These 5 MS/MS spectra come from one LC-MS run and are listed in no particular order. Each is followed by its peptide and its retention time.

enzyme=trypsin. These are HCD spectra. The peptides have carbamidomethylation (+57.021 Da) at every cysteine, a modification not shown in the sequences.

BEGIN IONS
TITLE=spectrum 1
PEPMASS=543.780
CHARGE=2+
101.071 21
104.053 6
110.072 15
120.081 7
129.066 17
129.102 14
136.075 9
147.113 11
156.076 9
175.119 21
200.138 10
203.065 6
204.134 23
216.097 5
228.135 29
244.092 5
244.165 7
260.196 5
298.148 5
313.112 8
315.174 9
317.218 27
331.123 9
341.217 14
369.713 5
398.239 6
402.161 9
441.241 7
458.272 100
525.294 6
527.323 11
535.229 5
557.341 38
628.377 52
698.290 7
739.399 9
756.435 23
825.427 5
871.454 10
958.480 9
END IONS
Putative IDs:
1. GASDQAVPSVR (very strong)
Fragment ions: 101.071 (a2) | 129.066 (b2) | 175.119 (y1) | 203.065 (int(SD)) | 216.097 (b3) | 244.092 (int(DQ)) | 313.112 (b4-H2O) | 331.123 (b4) | 369.713 (y7-H2O(2+)) | 402.161 (int(ASDQ)) | 441.241 (y4-NH3) | 458.272 (y4) | 557.341 (y5) | 628.377 (y6) | 739.399 (y7-NH3) | 756.435 (y7) | 871.454 (y8)
Retention time: 44.5 min

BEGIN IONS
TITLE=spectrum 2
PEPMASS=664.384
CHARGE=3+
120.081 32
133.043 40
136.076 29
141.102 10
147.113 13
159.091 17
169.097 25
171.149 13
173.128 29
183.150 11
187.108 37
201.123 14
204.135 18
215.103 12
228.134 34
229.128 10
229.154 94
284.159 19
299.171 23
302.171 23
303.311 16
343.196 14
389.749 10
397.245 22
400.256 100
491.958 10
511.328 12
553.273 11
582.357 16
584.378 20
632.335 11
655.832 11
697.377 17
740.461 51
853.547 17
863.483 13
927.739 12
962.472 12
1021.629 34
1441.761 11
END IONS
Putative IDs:
1. VQALGLDLCPALGVAIPVGK (very strong)
Fragment ions: 133.043 (Imm-C(cam)) | 141.102 (int(PA-CO)) | 147.113 (y1) | 169.097 (int(PA)) | 187.108 (y2-NH3) | 204.135 (y2) | 228.134 (b2) | 299.171 (b3) | 400.256 (y4) | 511.328 (y11(2+)) | 582.357 (b6) | 584.378 (y6) | 697.377 (b7) | 740.461 (y8) | 853.547 (y9) | 1021.629 (y11)
Retention time: 130.3 min

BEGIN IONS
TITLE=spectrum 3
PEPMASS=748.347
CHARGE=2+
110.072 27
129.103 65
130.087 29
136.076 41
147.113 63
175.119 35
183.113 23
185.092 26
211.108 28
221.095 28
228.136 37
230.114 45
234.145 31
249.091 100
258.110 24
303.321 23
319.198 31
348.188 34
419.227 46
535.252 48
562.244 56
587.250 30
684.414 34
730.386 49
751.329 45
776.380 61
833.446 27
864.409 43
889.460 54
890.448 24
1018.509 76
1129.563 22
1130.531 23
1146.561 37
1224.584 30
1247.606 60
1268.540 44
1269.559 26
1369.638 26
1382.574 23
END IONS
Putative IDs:
1. M[Oxidation]TTQELDELANSK (very strong)
Fragment ions: 129.103 (y1-H2O) | 130.087 (y1-NH3) | 147.113 (y1) | 185.092 (b2-CH4SO) | 221.095 (a2) | 234.145 (y2) | 249.091 (b2) | 348.188 (y3) | 419.227 (y4) | 776.380 (y7) | 889.460 (y8) | 1018.509 (y9) | 1146.561 (y10) | 1247.606 (y11)
Retention time: 64.3 min

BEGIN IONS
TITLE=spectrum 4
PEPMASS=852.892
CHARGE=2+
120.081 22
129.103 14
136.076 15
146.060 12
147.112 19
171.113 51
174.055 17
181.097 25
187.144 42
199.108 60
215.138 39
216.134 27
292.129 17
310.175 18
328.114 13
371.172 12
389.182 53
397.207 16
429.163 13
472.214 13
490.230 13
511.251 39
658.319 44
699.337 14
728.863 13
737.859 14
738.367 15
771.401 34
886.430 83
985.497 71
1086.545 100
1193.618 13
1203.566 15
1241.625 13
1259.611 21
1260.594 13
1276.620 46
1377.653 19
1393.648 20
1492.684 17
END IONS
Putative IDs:
1. DDPTW[Trp->Kynurenin]TVDLFNSYK (strong)
Fragment ions: 120.081 (Imm-F) | 129.103 (y1-H2O) | 136.076 (Imm-Y) | 147.112 (y1) | 171.113 (int(PT-CO)) | 181.097 (int(PT-H2O)) | 199.108 (int(PT)) | 292.129 (int(TW[Trp->Kynurenin])) | 310.175 (y2) | 328.114 (b3) | 371.172 (int(PTW[Trp->Kynurenin]-H2O)) | 389.182 (int(PTW[Trp->Kynurenin])) | 397.207 (y3) | 429.163 (b4) | 490.230 (int(PTW[Trp->Kynurenin]T)) | 511.251 (y4) | 658.319 (y5) | 728.863 (y12-H2O(2+)) | 737.859 (y12(2+)) | 738.367 (y12(2+) iso1) | 771.401 (y6) | 886.430 (y7) | 985.497 (y8) | 1086.545 (y9) | 1276.620 (y10)
Retention time: 120.8 min

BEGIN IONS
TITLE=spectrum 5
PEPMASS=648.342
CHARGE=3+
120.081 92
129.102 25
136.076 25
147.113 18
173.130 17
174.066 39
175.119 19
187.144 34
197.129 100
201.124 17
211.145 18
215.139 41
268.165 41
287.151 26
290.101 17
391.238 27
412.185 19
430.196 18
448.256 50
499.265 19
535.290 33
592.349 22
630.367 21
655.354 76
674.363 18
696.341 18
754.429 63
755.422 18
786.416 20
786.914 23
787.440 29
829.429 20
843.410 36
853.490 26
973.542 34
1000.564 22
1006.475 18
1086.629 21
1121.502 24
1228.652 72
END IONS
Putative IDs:
1. ITAPSSSAPMFVVGVNHTK (very strong)
Fragment ions: 120.081 (Imm-F) | 129.102 (y1-H2O) | 147.113 (y1) | 187.144 (a2) | 197.129 (b2-H2O) | 215.139 (b2) | 268.165 (b3-H2O) | 430.196 (int(PSSSA)) | 499.265 (y4) | 655.354 (y6) | 754.429 (y7) | 829.429 (y16(2+)) | 853.490 (y8) | 1000.564 (y9) | 1228.652 (y11)
Retention time: 91.9 min